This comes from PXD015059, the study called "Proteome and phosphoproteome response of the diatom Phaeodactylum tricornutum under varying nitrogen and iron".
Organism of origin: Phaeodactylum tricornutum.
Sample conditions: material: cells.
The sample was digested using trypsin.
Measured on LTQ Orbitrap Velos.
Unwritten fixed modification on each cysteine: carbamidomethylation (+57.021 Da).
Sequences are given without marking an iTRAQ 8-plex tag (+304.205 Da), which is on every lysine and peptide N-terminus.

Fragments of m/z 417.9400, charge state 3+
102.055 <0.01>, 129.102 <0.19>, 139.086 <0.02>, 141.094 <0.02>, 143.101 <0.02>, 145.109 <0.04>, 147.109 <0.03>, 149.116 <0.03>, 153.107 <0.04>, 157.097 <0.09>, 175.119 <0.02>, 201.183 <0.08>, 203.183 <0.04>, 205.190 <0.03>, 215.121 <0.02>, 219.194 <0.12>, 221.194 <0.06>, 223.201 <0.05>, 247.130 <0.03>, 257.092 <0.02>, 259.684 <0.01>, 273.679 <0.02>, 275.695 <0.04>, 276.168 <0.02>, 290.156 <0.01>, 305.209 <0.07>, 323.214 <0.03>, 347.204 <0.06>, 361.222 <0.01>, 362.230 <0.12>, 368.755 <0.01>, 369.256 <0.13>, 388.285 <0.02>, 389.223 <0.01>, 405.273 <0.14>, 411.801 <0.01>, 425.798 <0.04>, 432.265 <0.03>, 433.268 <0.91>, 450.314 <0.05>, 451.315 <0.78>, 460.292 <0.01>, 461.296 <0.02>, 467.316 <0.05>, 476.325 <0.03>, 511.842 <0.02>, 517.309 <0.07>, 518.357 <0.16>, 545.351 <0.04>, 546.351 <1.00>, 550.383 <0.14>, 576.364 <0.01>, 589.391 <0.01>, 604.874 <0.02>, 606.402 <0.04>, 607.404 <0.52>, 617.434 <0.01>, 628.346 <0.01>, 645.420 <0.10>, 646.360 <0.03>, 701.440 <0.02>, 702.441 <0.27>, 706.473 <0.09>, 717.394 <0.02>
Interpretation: GAIVGVK
Estimated confidence: 90%
Mods: only the fixed ones
Monoisotopic mass: 1250.8172 Da
Share of listed intensity explained: 75%
Backbone bonds with an ion: 6 of 6
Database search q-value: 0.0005
Residues whose order the peaks leave open: none
What each peak is: b3+ at 546.351, b2+ at 433.268, y1+ at 451.315, y3+ at 607.404, b5+ at 702.441, int VG-CO at 129.102, a3+ at 518.357, y2+ at 550.383, a2+ at 405.273, b1+ at 362.230, b4+ at 645.420, y4+ at 706.473, int VG at 157.097, intact tag at 305.209, y2++ at 275.695, y3-H2O+ at 589.391